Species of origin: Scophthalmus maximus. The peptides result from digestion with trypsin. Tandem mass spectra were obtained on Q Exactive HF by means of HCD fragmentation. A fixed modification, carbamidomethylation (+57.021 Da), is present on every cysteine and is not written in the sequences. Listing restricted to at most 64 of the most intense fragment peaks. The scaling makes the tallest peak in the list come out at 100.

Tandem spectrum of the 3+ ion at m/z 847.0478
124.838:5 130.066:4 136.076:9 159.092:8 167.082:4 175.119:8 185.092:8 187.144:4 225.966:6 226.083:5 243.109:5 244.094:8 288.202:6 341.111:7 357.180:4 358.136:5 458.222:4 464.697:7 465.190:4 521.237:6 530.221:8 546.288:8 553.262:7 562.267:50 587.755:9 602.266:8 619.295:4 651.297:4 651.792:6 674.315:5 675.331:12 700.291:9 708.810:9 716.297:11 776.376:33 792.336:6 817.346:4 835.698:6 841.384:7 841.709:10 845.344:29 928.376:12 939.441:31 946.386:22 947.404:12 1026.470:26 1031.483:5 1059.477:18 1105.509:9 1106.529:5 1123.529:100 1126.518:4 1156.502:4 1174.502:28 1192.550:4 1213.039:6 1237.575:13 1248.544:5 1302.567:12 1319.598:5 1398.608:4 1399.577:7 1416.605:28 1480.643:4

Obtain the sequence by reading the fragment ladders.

A precursor at m/z 847.0478 with charge 3+ means a neutral mass of 2538.122 Da.

Reading the y ions from the C-terminus, with water plus a proton (19.018) as the start:
y1 175.119: +156.101 = R
y2 288.202: +113.083 = L/I
y4 546.288: +258.086 = perhaps E + E
y5 675.331: +129.043 = E
y6 776.376: +101.045 = T
y7 939.441: +163.065 = Y
y8 1026.470: +87.029 = S
y9 1123.529: +97.059 = P
y10 1237.575: +114.046 = N
y12 1480.643: +243.068 = a gap, perhaps D + Q, or E + N
MH+ exceeds the last y ion by 1058.49, corresponding to residues left unassigned

For the b series, read from the N-terminus and start from a proton (1.007):
b 530.221: +529.214 = residues left unassigned
b 716.297: +186.076 = W
b 845.344: +129.047 = E
b 946.386: +101.042 = T
b 1059.477: +113.091 = L/I
b 1174.502: +115.025 = D
b 1302.567: +128.065 = Q
b 1416.605: +114.038 = N

These singly charged ions give only part of the sequence: <gap 529.214>WETLDQNPSYTE<gap 258.086>LR. L = Leu or Ile.

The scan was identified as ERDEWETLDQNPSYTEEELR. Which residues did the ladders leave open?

The gap of 529.214 is ERDE, calculated 529.213.
The gap of 258.086 is EE, calculated 258.085.
Calculated mass 2538.115 Da; observed 2538.122 Da.

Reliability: very strong, 99%
Ion assignments:
136.08: immonium Y
159.09: immonium W
167.08: PS-18 internal
175.12: y(1)
185.09: PS internal
243.11: QN internal
244.09: DQ internal
288.20: y(2)
358.14: DQN internal
458.22: TLDQ internal
464.70: b(7)-18^2
465.19: b(7)-17^2
521.24: b(8)-18^2
530.22: b(4)
546.29: y(4)
553.26: y(9)-18^2
562.27: y(9)^2
587.76: b(9)^2
619.30: y(10)^2
651.79: b(10)^2
674.32: y(11)-18^2
675.33: y(5)
700.29: b(11)-17^2
708.81: b(11)^2
716.30: b(5)
776.38: y(6)
792.34: b(13)-17^2
817.35: a(6)
845.34: b(6)
928.38: b(7)-18
939.44: y(7)
946.39: b(7)
1026.47: y(8)
1031.48: a(8)
1059.48: b(8)
1105.51: y(9)-18
1123.53: y(9)
1156.50: b(9)-18
1174.50: b(9)
1237.58: y(10)
1302.57: b(10)
1398.61: b(11)-18
1399.58: b(11)-17
1416.61: b(11)
1480.64: y(12)